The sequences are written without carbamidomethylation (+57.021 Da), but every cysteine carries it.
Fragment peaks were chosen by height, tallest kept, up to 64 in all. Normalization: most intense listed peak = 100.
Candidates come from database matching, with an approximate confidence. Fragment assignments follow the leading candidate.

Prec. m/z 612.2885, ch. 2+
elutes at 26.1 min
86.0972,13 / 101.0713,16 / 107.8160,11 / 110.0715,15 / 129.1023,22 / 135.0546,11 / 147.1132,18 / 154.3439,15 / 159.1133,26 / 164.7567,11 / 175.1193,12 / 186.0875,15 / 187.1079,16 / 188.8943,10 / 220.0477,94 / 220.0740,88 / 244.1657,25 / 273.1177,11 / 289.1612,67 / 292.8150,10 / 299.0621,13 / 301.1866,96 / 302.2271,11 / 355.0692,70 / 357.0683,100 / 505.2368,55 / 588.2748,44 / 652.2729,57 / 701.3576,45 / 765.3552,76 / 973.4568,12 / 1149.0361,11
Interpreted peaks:
mz,ion
175.1193,y1
289.1612,y2
505.2368,y4
652.2729,y5
765.3552,y6
187.1079,b2
588.2748,y5-CH4SO
701.3576,y6-CH4SO
159.1133,a2
273.1177,int(SGQ)
86.0972,L/I immonium
101.0713,Q immonium
Peptide: VSSGQLM[Oxidation]TDNR, very strong, 99%
Modifications: oxidation on M7
Monoisotopic mass: 1222.5612 Da
Precursor error: +1.0 ppm
Intensity explained: 40%
Cleavages seen: 6 of 10
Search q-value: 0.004

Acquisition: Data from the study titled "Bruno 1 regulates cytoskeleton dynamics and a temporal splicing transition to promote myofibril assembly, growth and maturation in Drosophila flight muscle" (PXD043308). Taxon: Drosophila melanogaster. Digested with trypsin. Precursors were fragmented using HCD; instrument: Q Exactive HF.